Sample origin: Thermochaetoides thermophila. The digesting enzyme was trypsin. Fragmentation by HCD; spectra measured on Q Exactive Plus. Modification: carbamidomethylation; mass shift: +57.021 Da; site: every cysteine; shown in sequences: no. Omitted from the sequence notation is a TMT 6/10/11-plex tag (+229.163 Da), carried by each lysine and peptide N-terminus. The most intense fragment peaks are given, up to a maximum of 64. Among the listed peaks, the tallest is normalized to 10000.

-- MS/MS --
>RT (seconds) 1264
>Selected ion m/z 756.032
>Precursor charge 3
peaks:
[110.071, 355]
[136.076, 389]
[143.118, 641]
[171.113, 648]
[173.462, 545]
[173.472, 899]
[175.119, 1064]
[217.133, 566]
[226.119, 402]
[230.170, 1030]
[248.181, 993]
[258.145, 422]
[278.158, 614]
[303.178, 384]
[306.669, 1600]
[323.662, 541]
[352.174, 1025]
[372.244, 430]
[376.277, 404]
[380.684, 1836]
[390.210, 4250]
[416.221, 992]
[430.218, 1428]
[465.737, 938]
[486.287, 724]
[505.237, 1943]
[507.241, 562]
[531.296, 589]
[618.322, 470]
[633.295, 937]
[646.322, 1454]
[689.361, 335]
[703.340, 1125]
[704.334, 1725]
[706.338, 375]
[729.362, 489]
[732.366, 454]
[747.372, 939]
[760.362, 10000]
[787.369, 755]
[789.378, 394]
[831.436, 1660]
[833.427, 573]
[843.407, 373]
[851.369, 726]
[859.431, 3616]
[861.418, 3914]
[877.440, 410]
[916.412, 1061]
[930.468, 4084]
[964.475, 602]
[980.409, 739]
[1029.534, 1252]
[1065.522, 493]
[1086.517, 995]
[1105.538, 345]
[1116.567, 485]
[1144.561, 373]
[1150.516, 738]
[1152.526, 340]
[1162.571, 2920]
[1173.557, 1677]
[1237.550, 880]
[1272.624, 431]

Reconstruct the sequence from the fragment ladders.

With m/z 756.032 and charge 3+, the precursor has a neutral mass of 2265.074 Da.

In the y series, reading runs from the C-terminus and begins at water plus a proton (19.018):
y1 175.119: +156.101 = R
y2 303.178: +128.059 = Q
y3 390.210: +87.032 = S
y4 505.237: +115.027 = perhaps D
y5 633.295: +128.058 = Q
y6 704.334: +71.039 = A
y7 851.369: +147.035 = M(+15.99)
y8 980.409: +129.040 = E
y10 1150.516: +170.107 = a gap that fits A + V, or G + L/I (order open)
y11 1237.550: +87.034 = S
MH+ - last y ion: 1028.53 = unidentified residues

b series, reading in from the N-terminus, initial value a proton (1.007):
b2 372.244: +371.237 = perhaps A + A, after taking off the terminal +229.16
b3 486.287: +114.043 = N
b4 646.322: +160.035 = C(+57.02)
b5 703.340: +57.018 = G
b6 760.362: +57.022 = G
b7 859.431: +99.069 = V
b8 930.468: +71.037 = A
b9 1029.534: +99.066 = V
b10 1116.567: +87.033 = S

These singly charged ions give only part of the sequence: [gap 371.237]NCGGVAVS[gap 170.107]EM(ox)AQ[gap 115.027]SQR.

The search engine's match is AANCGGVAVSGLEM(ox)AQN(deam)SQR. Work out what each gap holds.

371.237 = (tmt)-AA (calculated 371.237)
170.107 = GL (calculated 170.106)
115.027 = N(deam) (calculated 115.027)
The whole peptide comes to 2265.068 Da, against 2265.074 measured.

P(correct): 99%
Explained peaks:
m/z 175.119: y1
m/z 303.178: y2
m/z 390.210: y3
m/z 505.237: y4
m/z 633.295: y5
m/z 704.334: y6
m/z 851.369: y7
m/z 980.409: y8
m/z 1150.516: y10
m/z 1237.550: y11
m/z 372.244: b2
m/z 486.287: b3
m/z 646.322: b4
m/z 703.340: b5
m/z 760.362: b6
m/z 859.431: b7
m/z 930.468: b8
m/z 1029.534: b9
m/z 1116.567: b10
m/z 787.369: y7-CH4SO
m/z 916.412: y8-CH4SO
m/z 1086.517: y10-CH4SO
m/z 1173.557: y11-CH4SO
m/z 1272.624: y12-CH4SO
m/z 618.322: a4
m/z 732.366: a6
m/z 831.436: a7
m/z 143.118: internal VA-CO
m/z 171.113: internal VA
m/z 258.145: internal AVS
m/z 230.170: whole tag